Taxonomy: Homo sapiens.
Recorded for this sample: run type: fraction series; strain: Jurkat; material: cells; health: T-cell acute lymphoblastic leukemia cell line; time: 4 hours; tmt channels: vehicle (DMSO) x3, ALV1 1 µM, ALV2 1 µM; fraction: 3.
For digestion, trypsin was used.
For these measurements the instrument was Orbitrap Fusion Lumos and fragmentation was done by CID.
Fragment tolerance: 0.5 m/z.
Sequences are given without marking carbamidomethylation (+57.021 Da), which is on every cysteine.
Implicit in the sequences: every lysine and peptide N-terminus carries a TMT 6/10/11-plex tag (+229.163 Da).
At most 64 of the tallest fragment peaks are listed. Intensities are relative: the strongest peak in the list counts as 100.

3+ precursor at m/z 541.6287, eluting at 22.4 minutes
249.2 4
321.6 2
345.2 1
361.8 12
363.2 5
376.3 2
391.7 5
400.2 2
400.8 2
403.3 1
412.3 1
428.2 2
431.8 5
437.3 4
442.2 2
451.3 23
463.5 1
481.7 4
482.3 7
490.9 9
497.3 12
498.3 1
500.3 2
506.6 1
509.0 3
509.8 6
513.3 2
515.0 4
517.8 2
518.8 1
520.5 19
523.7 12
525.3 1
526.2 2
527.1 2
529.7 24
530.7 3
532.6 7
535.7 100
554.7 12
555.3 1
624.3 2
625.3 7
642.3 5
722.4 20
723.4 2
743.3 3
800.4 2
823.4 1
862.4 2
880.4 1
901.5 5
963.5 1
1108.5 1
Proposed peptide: DPVTTGTPQPPQR
How sure: confident
Theoretical neutral mass: 1621.8627 Da
Error: +1.0 ppm
Protein: Transcription factor 20 (TCF20, Q9UGU0)
Protein positions: 97-109
Observed mass: 1621.864 Da
Identified fragments: 249.2 (y4++) | 361.8 (y6++) | 391.7 (b6-H2O++) | 400.8 (b6++) | 431.8 (y8-H2O++) | 442.2 (b2) | 451.3 (b7++) | 482.3 (y9-H2O++) | 490.9 (b8-H2O++) | 497.3 (y4) | 498.3 (y4 iso1) | 535.7 (prec-H2O+++) | 554.7 (b9-H2O++) | 625.3 (y5) | 642.3 (b4) | 722.4 (y6) | 723.4 (y6 iso1) | 743.3 (b5) | 800.4 (b6) | 823.4 (y7) | 862.4 (y8-H2O) | 880.4 (y8) | 901.5 (b7)